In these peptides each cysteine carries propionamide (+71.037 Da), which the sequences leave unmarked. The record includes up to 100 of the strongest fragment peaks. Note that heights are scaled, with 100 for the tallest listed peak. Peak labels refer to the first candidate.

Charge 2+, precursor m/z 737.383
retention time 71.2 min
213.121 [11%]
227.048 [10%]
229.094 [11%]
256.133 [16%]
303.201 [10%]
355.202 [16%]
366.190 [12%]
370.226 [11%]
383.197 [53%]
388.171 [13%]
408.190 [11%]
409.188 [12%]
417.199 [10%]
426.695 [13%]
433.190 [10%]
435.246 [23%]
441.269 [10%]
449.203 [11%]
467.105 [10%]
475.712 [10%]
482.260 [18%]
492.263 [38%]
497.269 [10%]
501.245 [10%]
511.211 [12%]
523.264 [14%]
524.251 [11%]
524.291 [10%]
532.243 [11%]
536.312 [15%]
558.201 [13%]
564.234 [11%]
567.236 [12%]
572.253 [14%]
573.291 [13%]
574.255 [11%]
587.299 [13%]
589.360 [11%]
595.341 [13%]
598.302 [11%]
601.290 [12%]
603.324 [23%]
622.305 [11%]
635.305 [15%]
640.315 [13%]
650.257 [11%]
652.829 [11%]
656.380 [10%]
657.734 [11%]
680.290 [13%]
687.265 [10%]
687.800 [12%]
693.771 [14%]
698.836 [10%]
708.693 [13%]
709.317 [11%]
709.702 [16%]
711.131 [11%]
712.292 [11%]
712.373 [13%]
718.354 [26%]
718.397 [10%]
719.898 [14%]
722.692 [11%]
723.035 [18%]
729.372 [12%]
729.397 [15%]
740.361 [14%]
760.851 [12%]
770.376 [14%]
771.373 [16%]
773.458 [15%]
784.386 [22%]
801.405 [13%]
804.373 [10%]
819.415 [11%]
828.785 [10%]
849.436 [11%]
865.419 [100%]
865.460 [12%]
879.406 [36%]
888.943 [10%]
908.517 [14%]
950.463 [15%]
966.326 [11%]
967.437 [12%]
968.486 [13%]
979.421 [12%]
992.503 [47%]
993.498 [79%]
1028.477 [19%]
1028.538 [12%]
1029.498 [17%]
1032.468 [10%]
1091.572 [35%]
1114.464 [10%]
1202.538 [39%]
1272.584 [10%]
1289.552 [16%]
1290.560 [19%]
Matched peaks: 492.263: y4, 879.406: y7 +NCV, 992.503: y8 +L, 1091.572: y9 +V, 383.197: b4, 482.260: b5 +V, 595.341: b6 +L, 587.299: y10-NH3 2+, 865.419: b8-H2O, 256.133: a3
Call: [-17.0265]-QATVVLNCVGPYR
Probability: 0.90
PTMs: cyclisation to pyroglutamate on the N-terminus
Molecular formula: C65H104N18O19S
Monoisotopic mass: 1472.7446 Da
Share of listed intensity explained: 23%
Protein match: Saccharopine dehydrogenase-like oxidoreductase (SCCPDH, Q8NBX0)
Order taken from the database: Q1-V4, N7-V9, G10-R13

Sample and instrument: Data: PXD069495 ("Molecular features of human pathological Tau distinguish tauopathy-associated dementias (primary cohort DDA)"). The sample was sourced from Homo sapiens. Recorded for this sample: material: cerebral cortex; clinical group: Alzheimer disease; extract: sarkosyl-insoluble fraction. Proteins were digested with trypsin. Mass spectrometer used: timsTOF Pro.